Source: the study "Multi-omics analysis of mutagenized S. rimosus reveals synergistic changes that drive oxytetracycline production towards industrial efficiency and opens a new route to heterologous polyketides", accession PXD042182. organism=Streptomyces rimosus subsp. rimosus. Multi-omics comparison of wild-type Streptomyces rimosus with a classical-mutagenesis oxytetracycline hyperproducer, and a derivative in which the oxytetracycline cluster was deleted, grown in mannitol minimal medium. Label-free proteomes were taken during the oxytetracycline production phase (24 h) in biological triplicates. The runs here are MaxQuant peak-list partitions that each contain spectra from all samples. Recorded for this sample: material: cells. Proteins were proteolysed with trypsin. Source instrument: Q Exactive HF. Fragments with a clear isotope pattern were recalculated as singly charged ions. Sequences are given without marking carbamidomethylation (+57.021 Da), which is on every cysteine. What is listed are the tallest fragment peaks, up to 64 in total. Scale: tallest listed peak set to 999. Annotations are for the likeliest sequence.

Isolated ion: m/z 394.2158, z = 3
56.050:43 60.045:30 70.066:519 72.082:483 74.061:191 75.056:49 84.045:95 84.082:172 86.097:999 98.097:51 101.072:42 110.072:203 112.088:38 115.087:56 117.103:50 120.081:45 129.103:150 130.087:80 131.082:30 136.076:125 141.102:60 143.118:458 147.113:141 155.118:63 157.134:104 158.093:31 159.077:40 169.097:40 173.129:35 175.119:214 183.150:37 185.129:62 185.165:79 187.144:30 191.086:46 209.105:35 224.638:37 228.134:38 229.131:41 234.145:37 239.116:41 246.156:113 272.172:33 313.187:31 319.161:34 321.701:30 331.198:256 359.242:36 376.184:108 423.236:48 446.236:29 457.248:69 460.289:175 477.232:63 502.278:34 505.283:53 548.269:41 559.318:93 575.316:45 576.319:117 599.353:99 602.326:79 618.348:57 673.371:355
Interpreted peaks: 147.113 y1 +K, 74.061 y1++, 319.161 y3 +GD, 376.184 y4 +G, 477.232 y5 +T, 548.269 y6 +A, 185.129 b2 +LA, 423.236 b4 +HT, 129.103 y1-H2O, 130.087 y1-NH3, 502.278 b5-H2O, 157.134 a2, 70.066 imm(P), 84.082 imm(K-NH3), 86.097 imm(L/I), 110.072 imm(H)
Plausible peptides:
  LAHTPLATGGDK (almost certain, 99%)
Mods: none
Cleavages seen: 7 of 11
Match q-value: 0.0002
Species: Streptomyces rimosus